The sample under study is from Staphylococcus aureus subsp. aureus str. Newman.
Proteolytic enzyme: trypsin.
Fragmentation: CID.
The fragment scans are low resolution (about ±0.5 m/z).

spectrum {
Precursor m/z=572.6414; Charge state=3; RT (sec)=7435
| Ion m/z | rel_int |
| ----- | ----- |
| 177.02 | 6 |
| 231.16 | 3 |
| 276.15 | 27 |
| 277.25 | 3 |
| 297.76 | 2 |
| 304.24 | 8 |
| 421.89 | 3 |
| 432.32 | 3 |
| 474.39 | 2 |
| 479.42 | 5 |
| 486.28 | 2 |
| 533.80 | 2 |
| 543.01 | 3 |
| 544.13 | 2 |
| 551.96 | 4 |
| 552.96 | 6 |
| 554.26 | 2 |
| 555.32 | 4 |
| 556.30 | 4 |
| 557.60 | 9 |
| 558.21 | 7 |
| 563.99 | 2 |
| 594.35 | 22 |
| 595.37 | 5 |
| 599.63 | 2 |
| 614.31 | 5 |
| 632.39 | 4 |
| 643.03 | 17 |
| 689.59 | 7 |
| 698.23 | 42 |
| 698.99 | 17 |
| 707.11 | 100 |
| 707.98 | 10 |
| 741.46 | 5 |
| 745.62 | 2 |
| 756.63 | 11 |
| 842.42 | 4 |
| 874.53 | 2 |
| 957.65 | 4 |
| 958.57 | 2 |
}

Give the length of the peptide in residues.
It has 14 residues.

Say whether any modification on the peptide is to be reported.
Yes. The peptide carries the following: carbamidomethylation on the N-terminus.

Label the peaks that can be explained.
707.11: y12++; 698.23: y12-H2O++ or y12-NH3++; 276.15: a2; 594.35: y5; 643.03: y11++; 756.63: y13++; 304.24: b2; 552.96: b9-H2O++; 595.37: y5 isotope; 614.31: b5-H2O; 741.46: y6; 842.42: y7; 632.39: b5; 421.89: y7++; 432.32: b3; 543.01: y9++; 297.76: y5++; 486.28: y8++; 533.80: y9-H2O++; 874.53: b7

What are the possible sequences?
1) (cam)-FVQSLLETFPVHNK: 85%

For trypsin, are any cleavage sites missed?
Zero.